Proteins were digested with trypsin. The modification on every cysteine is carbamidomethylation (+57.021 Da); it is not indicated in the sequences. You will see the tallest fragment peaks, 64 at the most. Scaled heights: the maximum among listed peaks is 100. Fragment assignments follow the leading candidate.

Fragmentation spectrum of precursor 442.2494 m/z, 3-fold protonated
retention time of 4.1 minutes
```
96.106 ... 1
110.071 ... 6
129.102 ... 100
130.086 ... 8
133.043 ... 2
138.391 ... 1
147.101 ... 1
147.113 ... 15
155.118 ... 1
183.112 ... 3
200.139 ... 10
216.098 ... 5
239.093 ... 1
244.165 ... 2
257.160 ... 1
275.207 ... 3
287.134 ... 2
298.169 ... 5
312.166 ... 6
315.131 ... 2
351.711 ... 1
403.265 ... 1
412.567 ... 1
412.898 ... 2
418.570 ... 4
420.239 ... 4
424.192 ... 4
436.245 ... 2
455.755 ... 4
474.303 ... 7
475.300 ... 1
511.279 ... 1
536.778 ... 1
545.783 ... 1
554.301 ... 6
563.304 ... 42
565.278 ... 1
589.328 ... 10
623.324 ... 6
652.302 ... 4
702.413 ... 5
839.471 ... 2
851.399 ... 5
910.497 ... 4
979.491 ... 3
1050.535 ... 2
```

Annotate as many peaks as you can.
147.113 -> y1, 275.207 -> y2, 403.265 -> y4, 474.303 -> y5, 589.328 -> y6, 702.413 -> y7, 351.711 -> y7²⁺, 839.471 -> y8, 420.239 -> y8²⁺, 455.755 -> y9²⁺, 563.304 -> y11²⁺, 418.570 -> y12³⁺, 200.139 -> b2, 623.324 -> b6, 312.166 -> b6²⁺, 979.491 -> b10, 1050.535 -> b11, 129.102 -> y1-H2O, 130.086 -> y1-NH3, 511.279 -> y10-NH3²⁺, 554.301 -> y11-H2O²⁺, 183.112 -> b2-NH3, 436.245 -> parent-H2O³⁺, 216.098 -> SQ internal, 257.160 -> GAK internal, 287.134 -> SQA internal, 315.131 -> DAGA internal, 424.192 -> SQAH internal, 110.071 -> imm H

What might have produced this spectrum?
AKSQAHIDAGAKK
Conf.: near certain